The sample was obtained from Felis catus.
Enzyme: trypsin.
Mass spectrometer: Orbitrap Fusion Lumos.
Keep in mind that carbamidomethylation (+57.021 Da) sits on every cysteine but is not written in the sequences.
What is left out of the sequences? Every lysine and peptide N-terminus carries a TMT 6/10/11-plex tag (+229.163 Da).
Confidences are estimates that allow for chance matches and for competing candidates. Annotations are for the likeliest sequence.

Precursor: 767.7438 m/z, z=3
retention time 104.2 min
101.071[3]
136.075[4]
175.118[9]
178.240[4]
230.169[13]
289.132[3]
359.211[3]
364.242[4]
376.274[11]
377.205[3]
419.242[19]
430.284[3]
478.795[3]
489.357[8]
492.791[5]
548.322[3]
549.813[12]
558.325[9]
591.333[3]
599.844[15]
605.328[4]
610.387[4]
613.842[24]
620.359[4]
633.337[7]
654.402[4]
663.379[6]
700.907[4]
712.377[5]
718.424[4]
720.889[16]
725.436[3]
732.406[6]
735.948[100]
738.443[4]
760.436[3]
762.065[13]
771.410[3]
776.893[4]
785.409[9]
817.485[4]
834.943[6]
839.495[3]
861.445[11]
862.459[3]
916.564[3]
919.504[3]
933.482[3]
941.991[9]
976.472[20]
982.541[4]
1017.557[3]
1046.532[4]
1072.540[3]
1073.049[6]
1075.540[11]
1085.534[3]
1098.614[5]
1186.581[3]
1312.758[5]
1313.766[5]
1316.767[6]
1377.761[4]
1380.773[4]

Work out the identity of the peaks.
y1 +R 175.118 | y3 +IM 419.242 | y5 +VD 633.337 | y6 +V 732.406 | y7 +E 861.445 | y8 +D 976.472 | y9 +V 1075.540 | b6++ 492.791 | b7 +N 1098.614 | b7++ 549.813 | b8++ +Q 613.842 | b9++ +V 663.379 | b10++ +D 720.889 | b11++ +E 785.409 | b12++ +V 834.943 | b14++ +VD 941.991 | y2-NH3 289.132 | y10-NH3 1186.581 | b3-NH3 610.387 | b4-NH3 738.443 | b5-NH3 839.495 | b8-NH3++ 605.328 | b10-NH3++ 712.377 | b11-NH3++ 776.893 | b14-NH3++ 933.482 | precursor-NH3+++ 762.065 | imm Q 101.071 | intact tag 230.169

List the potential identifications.
RLQQTQNQVDEVVDIMR 0.99

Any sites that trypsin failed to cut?
1, namely after R1.

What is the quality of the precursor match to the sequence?
Error in ppm: -0.6 (calculated m/z 767.7443).